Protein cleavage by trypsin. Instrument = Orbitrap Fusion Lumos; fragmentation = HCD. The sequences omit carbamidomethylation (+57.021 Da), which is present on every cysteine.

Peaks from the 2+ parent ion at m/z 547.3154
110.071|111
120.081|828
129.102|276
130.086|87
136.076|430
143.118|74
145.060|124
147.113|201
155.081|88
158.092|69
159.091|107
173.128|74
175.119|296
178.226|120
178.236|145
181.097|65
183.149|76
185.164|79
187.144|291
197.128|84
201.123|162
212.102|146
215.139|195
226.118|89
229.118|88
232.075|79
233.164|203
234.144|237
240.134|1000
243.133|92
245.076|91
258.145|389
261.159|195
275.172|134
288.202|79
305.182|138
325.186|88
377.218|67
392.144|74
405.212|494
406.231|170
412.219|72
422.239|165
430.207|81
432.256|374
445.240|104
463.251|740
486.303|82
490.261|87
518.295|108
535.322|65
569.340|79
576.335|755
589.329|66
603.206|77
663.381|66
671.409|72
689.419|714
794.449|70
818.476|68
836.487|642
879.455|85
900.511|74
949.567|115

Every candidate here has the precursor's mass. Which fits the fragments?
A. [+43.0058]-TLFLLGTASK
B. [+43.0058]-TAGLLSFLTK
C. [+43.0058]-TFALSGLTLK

The answer is A. Series b and y, matched ions: 13 for A, 3 for B and 3 for C.

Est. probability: 90%
Peak assignments:
* 120.081 = immonium F
* 129.102 = y1-H2O
* 130.086 = y1-NH3
* 145.060 = b1
* 147.113 = y1
* 233.164 = int LF-CO
* 234.144 = y2
* 240.134 = b2-H2O
* 258.145 = b2
* 261.159 = int LF
* 305.182 = y3
* 377.218 = a3
* 405.212 = b3
* 406.231 = y4
* 445.240 = y5-H2O
* 463.251 = y5
* 518.295 = b4
* 576.335 = y6
* 671.409 = y7-H2O
* 689.419 = y7
* 818.476 = y8-H2O
* 836.487 = y8
* 949.567 = y9